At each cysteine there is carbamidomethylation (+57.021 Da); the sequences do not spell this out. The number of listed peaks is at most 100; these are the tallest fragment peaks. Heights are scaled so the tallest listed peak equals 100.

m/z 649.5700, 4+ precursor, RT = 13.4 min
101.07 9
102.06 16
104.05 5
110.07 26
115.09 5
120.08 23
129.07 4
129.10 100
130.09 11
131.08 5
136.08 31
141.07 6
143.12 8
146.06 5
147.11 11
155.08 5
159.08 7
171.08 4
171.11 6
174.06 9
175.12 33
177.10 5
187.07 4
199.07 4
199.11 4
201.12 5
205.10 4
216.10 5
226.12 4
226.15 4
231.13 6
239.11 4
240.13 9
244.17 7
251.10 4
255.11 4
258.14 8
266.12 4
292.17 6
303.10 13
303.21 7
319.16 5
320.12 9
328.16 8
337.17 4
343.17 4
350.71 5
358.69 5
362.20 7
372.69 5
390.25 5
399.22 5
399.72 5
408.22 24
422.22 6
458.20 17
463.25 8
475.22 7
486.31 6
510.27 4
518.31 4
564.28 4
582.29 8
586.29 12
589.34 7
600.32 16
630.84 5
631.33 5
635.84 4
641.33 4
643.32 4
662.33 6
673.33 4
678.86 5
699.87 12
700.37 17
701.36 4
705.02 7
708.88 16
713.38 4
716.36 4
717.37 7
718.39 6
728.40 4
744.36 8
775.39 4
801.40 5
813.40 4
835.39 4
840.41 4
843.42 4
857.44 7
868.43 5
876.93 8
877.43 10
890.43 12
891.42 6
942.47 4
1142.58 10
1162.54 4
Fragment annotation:
147.11 → y(1)
362.20 → y(3)
463.25 → y(4)
600.32 → y(5)
728.40 → y(6)
857.44 → y(7)
1142.58 → y(10)
635.84 → y(11) 2+
717.37 → y(12) 2+
876.93 → y(15) 2+
713.38 → y(19) 3+
775.39 → y(21) 3+
343.17 → b(3)
458.20 → b(4)
586.29 → b(5)
673.33 → b(6)
337.17 → b(6) 2+
744.36 → b(7)
372.69 → b(7) 2+
843.42 → b(8)
422.22 → b(8) 2+
1162.54 → b(11)
129.10 → y(1)-H2O
130.09 → y(1)-NH3
258.14 → y(2)-NH3
582.29 → y(5)-H2O
840.41 → y(7)-NH3
868.43 → y(15)-NH3 2+
255.11 → b(2)-NH3
328.16 → b(6)-H2O 2+
320.12 → int GFD
101.07 → imm Q
102.06 → imm E
110.07 → imm H
120.08 → imm F
136.08 → imm Y
877.43 → y(15) 2+ isotope
Leading candidate: DRADKSAVGFDYKGEVEKHTSQK
Reliability: 0.90
PTMs: none
Formula: C111H175N33O39
Error: -8.3 ppm
Matched intensity: 51%
Bond coverage: 16 of 22
From protein: Hematopoietic lineage cell-specific protein (HCLS1, P14317)
Position in protein: 129-151
Protein's organism: Homo sapiens
Residues whose order the peaks leave open: D1-R2, G9-D11, G14-V16, S21-Q22

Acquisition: Taxon: Homo sapiens. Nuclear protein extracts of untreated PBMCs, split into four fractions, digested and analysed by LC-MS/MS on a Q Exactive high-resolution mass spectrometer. Sample conditions: material: peripheral blood mononuclear cells; treatment: untreated control; extract: nuclear proteins; method: Q Exactive LC-MS/MS. Enzyme used for proteolysis: trypsin. Fragmentation = HCD.